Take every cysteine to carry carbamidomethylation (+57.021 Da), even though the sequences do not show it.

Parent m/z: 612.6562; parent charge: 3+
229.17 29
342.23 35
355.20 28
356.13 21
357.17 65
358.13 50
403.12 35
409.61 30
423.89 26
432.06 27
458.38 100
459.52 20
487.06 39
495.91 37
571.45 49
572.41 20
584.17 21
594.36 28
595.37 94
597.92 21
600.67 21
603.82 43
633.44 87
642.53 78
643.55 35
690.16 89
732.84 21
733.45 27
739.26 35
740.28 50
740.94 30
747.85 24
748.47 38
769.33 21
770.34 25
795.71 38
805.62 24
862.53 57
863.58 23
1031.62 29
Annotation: 357.17 -> y3 +PLK, 458.38 -> y4 +T, 571.45 -> y5 +L, 642.53 -> y6 +A, 805.62 -> y7 +Y, 862.53 -> y8 +G, 432.06 -> y8^2+, 495.91 -> y9^2+ +Q, 747.85 -> y13^2+, 229.17 -> b2 +NN, 342.23 -> b3 +I, 733.45 -> b6 +FED, 1031.62 -> b9 +IQG, 597.92 -> b10^2+ +Y, 633.44 -> b11^2+ +A, 690.16 -> b12^2+ +L, 740.28 -> b13^2+ +T, 459.52 -> y4 13C, 572.41 -> y5 13C, 643.55 -> y6 13C, 863.58 -> y8 13C
Peptide matches:
- NNIFEDIQGYALTPLK: very strong
PTMs: none | Calculated mass: 1834.9465 Da | Share of listed intensity explained: 59% | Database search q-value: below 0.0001 | From protein: Rhamnogalacturonase A/B/Epimerase-like pectate lyase domain-containing protein (NWMN_1855, A0A0H3KHK9) | Position in protein: 232-247 | Species: Staphylococcus aureus | Neutral mass: 1834.947 Da | Order taken from the database: F4-D6, P14-K16

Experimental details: The specimen is from Staphylococcus aureus subsp. aureus str. Newman. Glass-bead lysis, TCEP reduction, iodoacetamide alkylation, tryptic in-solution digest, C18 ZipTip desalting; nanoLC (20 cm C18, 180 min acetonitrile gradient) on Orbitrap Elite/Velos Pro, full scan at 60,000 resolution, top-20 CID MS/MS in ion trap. Proteolytic enzyme: trypsin. Fragmented using CID. Fragments were measured at unit resolution, so match them within 0.5 m/z.